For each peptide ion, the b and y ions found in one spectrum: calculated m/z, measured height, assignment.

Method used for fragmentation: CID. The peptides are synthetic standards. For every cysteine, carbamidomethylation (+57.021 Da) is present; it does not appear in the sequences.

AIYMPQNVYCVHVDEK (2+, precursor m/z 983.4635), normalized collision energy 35
• (348.192;13) b3
• (391.182;6) y3
• (479.232;4) b4
• (490.251;5) y4
• (627.310;18) y5
• (704.344;1) b6
• (726.378;9) y6
• (744.351;83) y12²⁺
• (809.871;33) y13²⁺
• (818.387;3) b7
• (886.409;15) y7
• (891.403;35) y14²⁺
• (910.411;2) b15²⁺
• (917.455;11) b8
• (947.945;3) y15²⁺
• (1049.472;40) y8
• (1080.518;5) b9
• (1148.541;9) y9
• (1240.549;2) b10
• (1262.583;17) y10
• (1339.617;8) b11
• (1390.642;3) y11
• (1476.676;8) b12
• (1487.695;100) y12
• (1575.745;12) b13
• (1618.735;4) y13
• (1690.772;16) b14
• (1781.799;2) y14
• (1819.814;2) b15

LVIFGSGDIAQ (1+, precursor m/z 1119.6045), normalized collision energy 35
• (446.225;6) y4
• (473.312;6) b4
• (530.334;3) b5
• (590.278;11) y6
• (617.366;9) b6
• (647.299;51) y7
• (674.387;6) b7
• (789.414;57) b8
• (794.368;100) y8
• (907.452;94) y9
• (1006.520;9) y10

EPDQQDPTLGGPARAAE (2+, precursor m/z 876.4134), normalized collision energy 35
• (446.236;9) y4
• (470.188;6) b4
• (517.273;1) y5
• (598.247;1) b5
• (614.326;19) y6
• (641.823;1) y13²⁺
• (671.347;26) y7
• (705.852;6) y14²⁺
• (713.274;14) b6
• (728.369;84) y8
• (731.850;3) b14²⁺
• (763.366;5) y15²⁺
• (767.368;7) b15²⁺
• (802.887;20) b16²⁺
• (811.892;3) y16²⁺
• (841.453;18) y9
• (942.500;3) y10
• (1024.458;6) b9
• (1039.553;100) y11
• (1081.480;2) b10
• (1138.501;2) b11
• (1154.580;34) y12
• (1282.639;7) y13
• (1306.591;1) b13

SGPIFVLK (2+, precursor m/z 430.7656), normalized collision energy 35
• (145.061;2) b2
• (147.113;2) y1
• (242.114;1) b3
• (260.197;2) y2
• (355.198;2) b4
• (359.265;100) y3
• (387.250;6) y7²⁺
• (502.266;2) b5
• (506.334;6) y4
• (601.334;2) b6
• (619.418;3) y5
• (714.419;4) b7
• (716.471;9) y6

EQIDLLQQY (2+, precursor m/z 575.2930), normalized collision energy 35
• (182.081;25) y1
• (258.108;2) b2
• (310.140;21) y2
• (371.193;9) b3
• (438.198;72) y3
• (486.219;9) b4
• (551.282;49) y4
• (599.304;40) b5
• (664.366;5) y5
• (712.388;100) b6
• (779.393;14) y6
• (840.446;43) b7
• (892.477;2) y7
• (968.505;44) b8

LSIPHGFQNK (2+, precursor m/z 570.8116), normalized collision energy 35
• (201.123;2) b2
• (261.156;2) y2
• (297.156;2) y5²⁺
• (365.685;18) y6²⁺
• (389.214;1) y3
• (414.212;62) y7²⁺
• (470.754;21) y8²⁺
• (514.270;6) y9²⁺
• (536.283;3) y4
• (548.319;8) b5
• (593.304;17) y5
• (730.363;8) y6
• (752.409;2) b7
• (827.416;100) y7
• (880.468;4) b8
• (940.500;3) y8
• (994.510;3) b9

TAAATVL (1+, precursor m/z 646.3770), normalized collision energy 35
• (315.166;3) b4
• (403.255;1) y4
• (416.214;13) b5
• (474.292;6) y5
• (515.282;100) b6

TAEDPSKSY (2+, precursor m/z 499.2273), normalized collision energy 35
• (173.092;37) b2
• (182.081;29) y1
• (269.113;45) y2
• (291.150;14) y5²⁺
• (302.135;17) b3
• (348.664;2) y6²⁺
• (365.174;2) b7²⁺
• (397.208;7) y3
• (408.690;8) b8²⁺
• (413.185;15) y7²⁺
• (417.162;63) b4
• (448.703;6) y8²⁺
• (484.240;10) y4
• (514.214;2) b5
• (581.293;100) y5
• (601.246;5) b6
• (696.320;56) y6
• (729.341;52) b7
• (816.373;30) b8
• (825.362;85) y7
• (896.400;2) y8

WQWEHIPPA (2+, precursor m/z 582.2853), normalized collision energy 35
• (187.108;25) y2
• (284.160;98) y3
• (315.145;22) b2
• (397.245;10) y4
• (425.216;3) y7²⁺
• (440.709;12) b6²⁺
• (489.246;19) y8²⁺
• (501.224;6) b3
• (534.303;7) y5
• (537.761;90) b8²⁺
• (630.267;5) b4
• (663.346;5) y6
• (767.326;8) b5
• (849.425;54) y7
• (880.410;100) b6
• (977.484;31) y8

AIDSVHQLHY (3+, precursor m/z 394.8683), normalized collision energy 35
• (185.128;7) b2
• (442.225;3) y7²⁺
• (499.738;100) y8²⁺
• (556.280;3) y9²⁺